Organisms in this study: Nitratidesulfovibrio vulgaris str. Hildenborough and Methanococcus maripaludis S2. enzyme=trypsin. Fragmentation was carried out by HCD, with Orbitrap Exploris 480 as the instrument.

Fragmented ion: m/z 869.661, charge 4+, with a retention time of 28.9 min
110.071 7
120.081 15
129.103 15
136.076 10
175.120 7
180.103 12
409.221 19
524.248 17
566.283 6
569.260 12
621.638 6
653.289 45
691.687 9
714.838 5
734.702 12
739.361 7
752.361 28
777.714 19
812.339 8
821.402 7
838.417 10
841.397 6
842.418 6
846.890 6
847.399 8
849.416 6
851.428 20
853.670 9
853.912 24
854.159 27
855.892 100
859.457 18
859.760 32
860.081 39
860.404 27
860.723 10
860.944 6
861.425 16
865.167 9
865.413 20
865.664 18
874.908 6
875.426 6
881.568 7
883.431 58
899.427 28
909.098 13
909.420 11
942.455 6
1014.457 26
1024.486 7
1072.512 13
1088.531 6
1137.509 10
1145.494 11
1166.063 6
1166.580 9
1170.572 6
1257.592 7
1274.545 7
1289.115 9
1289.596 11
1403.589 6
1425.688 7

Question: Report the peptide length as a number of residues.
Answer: 29 residues.

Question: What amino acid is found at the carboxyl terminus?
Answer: It is arginine (R).

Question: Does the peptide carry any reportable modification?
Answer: Yes. To be listed: oxidation on M2.

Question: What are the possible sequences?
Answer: IM(+15.99)GHRQPGEDYKTVHPPLEEMDFVEDYAR
Certainty: confident

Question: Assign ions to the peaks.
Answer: 175.120 = y1 | 409.221 = y3 | 524.248 = y4 | 653.289 = y5 | 752.361 = y6 | 899.427 = y7 | 1014.457 = y8 | 1145.494 = y9 | 1274.545 = y10 | 1403.589 = y11 | 855.892 = y14++ | 1024.486 = y17++ | 1088.531 = y18++ | 1072.512 = y27+++ | 739.361 = b6 | 1137.509 = b10 | 569.260 = b10++ | 714.838 = b12++ | 883.431 = b15++ | 621.638 = b16+++ | 691.687 = b18+++ | 734.702 = b19+++ | 1166.063 = b20++ | 777.714 = b20+++ | 821.402 = b21+++ | 1289.115 = b22++ | 846.890 = y14-H2O++ | 875.426 = b8-H2O | 874.908 = b15-NH3++ | 865.167 = prec-H2O++++ | 865.413 = prec-NH3++++ | 566.283 = internal PPLEE | 110.071 = immonium H | 120.081 = immonium F | 136.076 = immonium Y | 847.399 = y14-H2O++ iso1 | 865.664 = prec-NH3++++ iso1

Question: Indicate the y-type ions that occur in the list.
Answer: y1, y3, y4, y5, y6, y7, y8, y9, y10, y11, y14, y17, y18 and y27.

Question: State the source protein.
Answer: Methyl-coenzyme M reductase subunit gamma (mcrG, Q6LWZ6, Methanococcus maripaludis), residues 42 to 70.

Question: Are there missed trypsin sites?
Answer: The count is 2, after R5 and K12.